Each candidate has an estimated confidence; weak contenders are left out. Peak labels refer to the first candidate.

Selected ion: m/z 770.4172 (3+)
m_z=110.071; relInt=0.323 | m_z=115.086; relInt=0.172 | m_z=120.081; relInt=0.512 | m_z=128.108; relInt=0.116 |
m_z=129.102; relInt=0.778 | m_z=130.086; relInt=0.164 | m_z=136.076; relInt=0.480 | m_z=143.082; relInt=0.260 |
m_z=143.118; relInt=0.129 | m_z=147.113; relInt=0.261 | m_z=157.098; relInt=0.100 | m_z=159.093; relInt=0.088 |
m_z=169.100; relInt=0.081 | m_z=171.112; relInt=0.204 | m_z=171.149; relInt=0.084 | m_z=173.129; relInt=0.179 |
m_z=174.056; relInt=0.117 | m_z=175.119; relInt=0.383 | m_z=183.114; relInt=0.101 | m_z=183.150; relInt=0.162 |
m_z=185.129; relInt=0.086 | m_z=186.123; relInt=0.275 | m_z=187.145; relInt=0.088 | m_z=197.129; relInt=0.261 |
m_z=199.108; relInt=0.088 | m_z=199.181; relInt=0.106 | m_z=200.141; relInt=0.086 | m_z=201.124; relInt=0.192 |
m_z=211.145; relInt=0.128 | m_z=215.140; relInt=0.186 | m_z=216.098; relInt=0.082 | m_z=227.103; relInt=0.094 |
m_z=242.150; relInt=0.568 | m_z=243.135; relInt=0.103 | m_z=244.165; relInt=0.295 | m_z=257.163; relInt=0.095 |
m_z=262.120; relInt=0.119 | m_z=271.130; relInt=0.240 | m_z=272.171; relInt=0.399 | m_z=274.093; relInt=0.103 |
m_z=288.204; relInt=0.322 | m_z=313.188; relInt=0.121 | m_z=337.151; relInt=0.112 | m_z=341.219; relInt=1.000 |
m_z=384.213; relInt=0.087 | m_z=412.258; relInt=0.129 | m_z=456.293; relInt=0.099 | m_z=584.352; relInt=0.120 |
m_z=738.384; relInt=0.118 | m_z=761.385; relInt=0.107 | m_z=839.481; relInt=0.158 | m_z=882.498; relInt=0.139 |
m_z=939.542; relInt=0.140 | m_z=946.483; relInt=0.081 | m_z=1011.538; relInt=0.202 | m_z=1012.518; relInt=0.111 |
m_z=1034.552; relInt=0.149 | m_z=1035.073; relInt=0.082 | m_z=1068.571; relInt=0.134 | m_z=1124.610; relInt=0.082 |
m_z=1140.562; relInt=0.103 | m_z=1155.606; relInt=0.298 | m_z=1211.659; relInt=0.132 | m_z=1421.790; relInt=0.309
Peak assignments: 147.113 [y1], 244.165 [y2], 341.219 [y3], 171.112 [y3++], 412.258 [y4], 882.498 [y8], 1011.538 [y9], 1124.610 [y10], 1211.659 [y11], 1421.790 [y13], 839.481 [y16++], 1034.552 [y19++], 143.082 [b2], 242.150 [b3], 313.188 [b4], 129.102 [y1-H2O], 130.086 [y1-NH3], 115.086 [a2], 257.163 [internal AGK], 159.093 [imm. W]
Match: AAVAW[+3.9949]EAGKPLSIEEIEVAPPK
Posterior probability: 85%
Formula: C105H169N25O33
Theoretical neutral mass: 2308.2315 Da
Precursor error: -0.7 ppm
Share of listed intensity explained: 42%
Bonds covered: 13 of 21
Protein match: Alcohol dehydrogenase class-3 (ADH5, P11766)
Residues: 10-31
Precursor neutral mass: 2308.230 Da

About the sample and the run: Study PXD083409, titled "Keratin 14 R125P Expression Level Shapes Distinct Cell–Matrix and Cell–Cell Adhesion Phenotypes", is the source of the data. Sample origin: Homo sapiens. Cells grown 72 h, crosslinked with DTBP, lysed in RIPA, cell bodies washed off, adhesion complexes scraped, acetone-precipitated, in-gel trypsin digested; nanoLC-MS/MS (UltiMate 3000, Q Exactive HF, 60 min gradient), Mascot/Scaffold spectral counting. The digest was prepared with trypsin. The mass spectrometer used for acquisition was Q Exactive HF.